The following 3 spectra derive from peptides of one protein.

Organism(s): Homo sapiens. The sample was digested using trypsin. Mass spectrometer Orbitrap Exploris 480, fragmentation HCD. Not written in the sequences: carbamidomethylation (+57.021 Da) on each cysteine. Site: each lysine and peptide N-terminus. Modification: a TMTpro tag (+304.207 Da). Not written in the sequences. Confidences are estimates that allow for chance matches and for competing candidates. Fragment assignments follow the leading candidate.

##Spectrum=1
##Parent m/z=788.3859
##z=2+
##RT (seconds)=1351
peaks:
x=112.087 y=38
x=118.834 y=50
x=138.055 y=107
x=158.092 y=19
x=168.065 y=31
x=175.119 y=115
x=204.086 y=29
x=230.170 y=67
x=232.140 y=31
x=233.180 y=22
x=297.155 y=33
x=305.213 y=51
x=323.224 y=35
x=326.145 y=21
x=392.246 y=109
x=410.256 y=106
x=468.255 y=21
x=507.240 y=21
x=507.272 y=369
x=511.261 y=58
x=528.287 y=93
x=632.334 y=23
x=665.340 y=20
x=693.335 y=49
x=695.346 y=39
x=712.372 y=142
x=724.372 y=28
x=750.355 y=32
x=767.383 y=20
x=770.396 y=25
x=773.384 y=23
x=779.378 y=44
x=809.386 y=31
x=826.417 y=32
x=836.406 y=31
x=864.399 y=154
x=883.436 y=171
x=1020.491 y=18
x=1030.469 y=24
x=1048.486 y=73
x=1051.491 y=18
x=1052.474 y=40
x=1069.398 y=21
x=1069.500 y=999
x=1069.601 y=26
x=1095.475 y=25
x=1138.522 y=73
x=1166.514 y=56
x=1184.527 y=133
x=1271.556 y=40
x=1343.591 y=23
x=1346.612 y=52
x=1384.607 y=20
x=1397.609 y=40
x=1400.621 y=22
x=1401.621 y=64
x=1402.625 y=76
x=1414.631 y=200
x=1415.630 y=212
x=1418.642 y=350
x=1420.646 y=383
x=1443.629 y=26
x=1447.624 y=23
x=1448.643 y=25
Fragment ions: 175.119 y1, 232.140 y2, 528.287 y5, 712.372 y7, 826.417 y8, 883.436 y9, 1069.500 y11, 1184.527 y12, 392.246 b1, 507.272 b2, 693.335 b4, 750.355 b5, 864.399 b6, 1048.486 b8, 158.092 y1-NH3, 511.261 y5-NH3, 695.346 y7-NH3, 809.386 y8-NH3, 1051.491 y11-H2O, 1052.474 y11-NH3, 1166.514 y12-H2O, 1030.469 b8-H2O, 665.340 a4, 836.406 a6, 1020.491 a8, 779.378 precursor-H2O++, 297.155 int PAQ, 112.087 imm(R-NH3), 305.213 cleaved tag
Candidate sequences:
- SDGEGNPSPAQGR	0.99

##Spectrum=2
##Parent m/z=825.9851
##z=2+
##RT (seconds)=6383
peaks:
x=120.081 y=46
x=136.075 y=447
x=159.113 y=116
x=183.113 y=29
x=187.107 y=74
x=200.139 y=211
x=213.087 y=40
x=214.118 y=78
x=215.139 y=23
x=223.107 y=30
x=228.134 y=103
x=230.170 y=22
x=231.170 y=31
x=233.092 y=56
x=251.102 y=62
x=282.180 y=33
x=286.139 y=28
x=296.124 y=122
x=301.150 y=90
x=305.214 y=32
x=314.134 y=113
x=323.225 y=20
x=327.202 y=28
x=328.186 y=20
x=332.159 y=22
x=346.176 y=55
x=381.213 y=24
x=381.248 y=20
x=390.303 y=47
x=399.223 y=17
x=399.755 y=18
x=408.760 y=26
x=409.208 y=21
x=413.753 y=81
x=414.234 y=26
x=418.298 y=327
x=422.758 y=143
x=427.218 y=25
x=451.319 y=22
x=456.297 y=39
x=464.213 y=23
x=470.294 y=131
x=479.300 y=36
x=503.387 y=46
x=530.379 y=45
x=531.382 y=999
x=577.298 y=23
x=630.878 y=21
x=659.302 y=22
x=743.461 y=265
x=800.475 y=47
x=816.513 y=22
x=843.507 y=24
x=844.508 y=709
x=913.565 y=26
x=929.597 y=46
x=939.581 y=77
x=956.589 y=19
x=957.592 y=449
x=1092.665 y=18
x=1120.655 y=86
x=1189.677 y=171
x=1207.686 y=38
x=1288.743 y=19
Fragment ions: 231.170 y2, 418.298 b1, 531.382 b2, 743.461 b4, 844.508 b5, 957.592 b6, 1120.655 b7, 1207.686 b8, 327.202 y3-H2O, 328.186 y3-NH3, 939.581 b6-H2O, 1189.677 b8-H2O, 1288.743 b9-H2O, 390.303 a1, 503.387 a2, 816.513 a5, 929.597 a6, 1092.665 a7, 159.113 int SV-CO, 187.107 int SV, 200.139 int NL-CO, 213.087 int PD, 214.118 int VN, 215.139 int TL, 223.107 int YS-CO, 228.134 int NL, 233.092 int YS-H2O, 251.102 int YS, 296.124 int PDT-H2O, 301.150 int SVN, 314.134 int PDT, 414.234 int SVNL, 427.218 int IPDT, 464.213 int YSVN, 136.075 imm(Y), 305.214 cleaved tag
Candidate sequences:
- LIPDTLYSVNLV	0.99

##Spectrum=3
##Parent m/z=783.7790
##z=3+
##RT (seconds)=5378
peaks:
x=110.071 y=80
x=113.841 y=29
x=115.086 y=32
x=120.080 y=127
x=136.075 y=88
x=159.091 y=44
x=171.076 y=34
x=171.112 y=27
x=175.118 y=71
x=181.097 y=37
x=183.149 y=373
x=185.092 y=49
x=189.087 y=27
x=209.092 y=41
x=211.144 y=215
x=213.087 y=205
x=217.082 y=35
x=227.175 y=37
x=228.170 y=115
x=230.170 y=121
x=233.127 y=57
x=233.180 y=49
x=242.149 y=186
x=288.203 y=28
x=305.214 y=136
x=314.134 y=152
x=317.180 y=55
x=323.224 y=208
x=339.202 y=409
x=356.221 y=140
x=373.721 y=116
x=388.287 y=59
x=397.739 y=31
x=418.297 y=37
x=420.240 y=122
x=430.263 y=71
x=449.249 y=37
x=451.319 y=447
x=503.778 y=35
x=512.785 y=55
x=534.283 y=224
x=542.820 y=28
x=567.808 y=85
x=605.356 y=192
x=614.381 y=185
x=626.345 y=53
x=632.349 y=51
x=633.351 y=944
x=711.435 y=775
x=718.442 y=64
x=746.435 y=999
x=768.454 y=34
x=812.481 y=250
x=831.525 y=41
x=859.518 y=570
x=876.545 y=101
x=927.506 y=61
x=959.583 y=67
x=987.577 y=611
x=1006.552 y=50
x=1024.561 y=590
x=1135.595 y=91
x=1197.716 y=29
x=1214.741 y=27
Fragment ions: 451.319 y1, 614.381 y2, 711.435 y3, 356.221 y3++, 812.481 y4, 927.506 y5, 1024.561 y6, 512.785 y6++, 420.240 b1, 534.283 b2, 633.351 b3, 746.435 b4, 859.518 b5, 987.577 b6, 1197.716 b8, 397.739 y4-H2O++, 1006.552 y6-H2O, 503.778 y6-H2O++, 1135.595 y7-NH3, 567.808 y7-H2O++, 605.356 a3, 718.442 a4, 831.525 a5, 959.583 a6, 183.149 int PL-CO, 185.092 int PD-CO, 189.087 int DT-CO, 211.144 int PL, 213.087 int PD, 217.082 int DT, 227.175 int IL, 242.149 int LQ, 314.134 int PDT, 339.202 int LQP, 136.075 imm(Y), 305.214 cleaved tag
Candidate sequences:
- N(deam)NVILQPLQPDTPYK	0.95

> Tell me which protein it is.
Collagen alpha-1(XII) chain (COL12A1, Q99715).